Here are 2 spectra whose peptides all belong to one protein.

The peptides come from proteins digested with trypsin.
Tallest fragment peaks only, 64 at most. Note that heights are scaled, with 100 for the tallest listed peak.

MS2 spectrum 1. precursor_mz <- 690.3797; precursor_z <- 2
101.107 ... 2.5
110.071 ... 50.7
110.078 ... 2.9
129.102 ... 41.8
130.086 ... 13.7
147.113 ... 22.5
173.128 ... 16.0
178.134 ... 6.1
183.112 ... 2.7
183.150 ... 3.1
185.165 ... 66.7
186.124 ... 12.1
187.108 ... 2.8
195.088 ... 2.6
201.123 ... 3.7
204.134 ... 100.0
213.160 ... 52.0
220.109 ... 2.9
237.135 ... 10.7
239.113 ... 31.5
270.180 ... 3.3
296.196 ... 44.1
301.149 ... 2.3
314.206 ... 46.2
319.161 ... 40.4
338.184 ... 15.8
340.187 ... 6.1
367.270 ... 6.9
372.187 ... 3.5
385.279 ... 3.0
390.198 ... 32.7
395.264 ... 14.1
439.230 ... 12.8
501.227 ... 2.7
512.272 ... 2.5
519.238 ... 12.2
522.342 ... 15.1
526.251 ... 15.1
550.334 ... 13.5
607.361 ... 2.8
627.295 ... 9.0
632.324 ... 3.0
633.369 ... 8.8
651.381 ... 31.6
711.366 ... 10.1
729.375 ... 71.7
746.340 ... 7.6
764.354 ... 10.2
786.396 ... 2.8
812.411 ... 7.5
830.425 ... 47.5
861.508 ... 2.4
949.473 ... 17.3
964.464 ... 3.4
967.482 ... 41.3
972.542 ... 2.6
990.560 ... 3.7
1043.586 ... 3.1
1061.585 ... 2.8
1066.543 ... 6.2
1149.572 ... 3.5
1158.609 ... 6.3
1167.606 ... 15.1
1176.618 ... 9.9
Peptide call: LVTVHTPIEAN(+0.98)GK
ID confidence: 99%
Peak annotations: [(101.107, "K immonium"), (110.071, "H immonium"), (129.102, "y1-H2O"), (130.086, "y1-NH3"), (147.113, "y1"), (173.128, "internal VT-CO"), (183.112, "internal VT-H2O"), (185.165, "a2"), (186.124, "y2-H2O"), (187.108, "y2-NH3"), (201.123, "internal VT"), (204.134, "y2"), (213.160, "b2"), (237.135, "internal VH"), (239.113, "internal HT"), (296.196, "b3-H2O"), (301.149, "y3-H2O"), (314.206, "b3"), (319.161, "y3"), (338.184, "internal TVH"), (340.187, "internal PIE"), (372.187, "y4-H2O"), (390.198, "y4"), (395.264, "b4-H2O"), (439.230, "internal TVHT"), (501.227, "y5-H2O"), (519.238, "y5"), (522.342, "a5"), (526.251, "internal PIEAN(+0.98)"), (550.334, "b5"), (632.324, "y6"), (633.369, "b6-H2O"), (651.381, "b6"), (711.366, "y7-H2O"), (729.375, "y7"), (812.411, "y8-H2O"), (830.425, "y8"), (949.473, "y9-H2O"), (967.482, "y9"), (972.542, "b9-H2O"), (990.560, "b9"), (1043.586, "b10-H2O"), (1066.543, "y10"), (1158.609, "b11-H2O"), (1167.606, "y11"), (1176.618, "b11")]

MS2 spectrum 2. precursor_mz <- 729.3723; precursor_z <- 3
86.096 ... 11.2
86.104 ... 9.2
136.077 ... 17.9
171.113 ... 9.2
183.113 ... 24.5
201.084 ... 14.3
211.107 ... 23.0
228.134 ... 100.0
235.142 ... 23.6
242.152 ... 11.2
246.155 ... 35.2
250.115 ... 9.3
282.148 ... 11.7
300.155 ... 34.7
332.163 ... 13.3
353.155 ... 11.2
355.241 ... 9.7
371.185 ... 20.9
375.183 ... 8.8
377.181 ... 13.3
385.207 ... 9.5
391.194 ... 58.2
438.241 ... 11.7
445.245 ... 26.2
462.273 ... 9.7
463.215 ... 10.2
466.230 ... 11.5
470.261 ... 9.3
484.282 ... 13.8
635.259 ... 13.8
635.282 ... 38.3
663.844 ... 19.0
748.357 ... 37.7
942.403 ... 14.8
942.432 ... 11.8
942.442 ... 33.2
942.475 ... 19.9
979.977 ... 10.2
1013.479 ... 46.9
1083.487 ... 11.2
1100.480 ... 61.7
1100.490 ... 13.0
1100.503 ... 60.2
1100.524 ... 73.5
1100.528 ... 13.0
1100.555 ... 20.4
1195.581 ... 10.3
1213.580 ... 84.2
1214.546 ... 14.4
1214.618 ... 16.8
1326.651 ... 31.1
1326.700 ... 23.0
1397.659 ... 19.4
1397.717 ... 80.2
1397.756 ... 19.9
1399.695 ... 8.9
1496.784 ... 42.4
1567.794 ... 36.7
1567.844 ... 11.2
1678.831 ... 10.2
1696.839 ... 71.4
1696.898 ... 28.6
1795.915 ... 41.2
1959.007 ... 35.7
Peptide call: LNYVEAVALISAH(+57.02)IMEEAR
ID confidence: 90%
Peak annotations: [(86.096, "L/I immonium"), (136.077, "Y immonium"), (171.113, "internal AV"), (211.107, "b2-NH3"), (228.134, "b2"), (246.155, "y2"), (300.155, "internal VEA"), (353.155, "internal SAH(+57.02)"), (377.181, "internal NYV"), (391.194, "b3"), (463.215, "y7-NH3++"), (635.282, "y5"), (663.844, "y11++"), (748.357, "y6"), (942.442, "y7"), (1013.479, "y8"), (1083.487, "y9-NH3"), (1100.524, "y9"), (1195.581, "y10-H2O"), (1213.580, "y10"), (1326.700, "y11"), (1397.717, "y12"), (1496.784, "y13"), (1567.844, "y14"), (1678.831, "y15-H2O"), (1696.898, "y15"), (1795.915, "y16"), (1959.007, "y17")]

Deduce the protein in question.
Urease subunit alpha (ureA, P14916, Helicobacter pylori).

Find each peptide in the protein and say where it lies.
LNYVEAVALISAHIMEEAR (30-48), LVTVHTPIEANGK (93-105).

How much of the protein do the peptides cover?
32 of 238 residues (13%).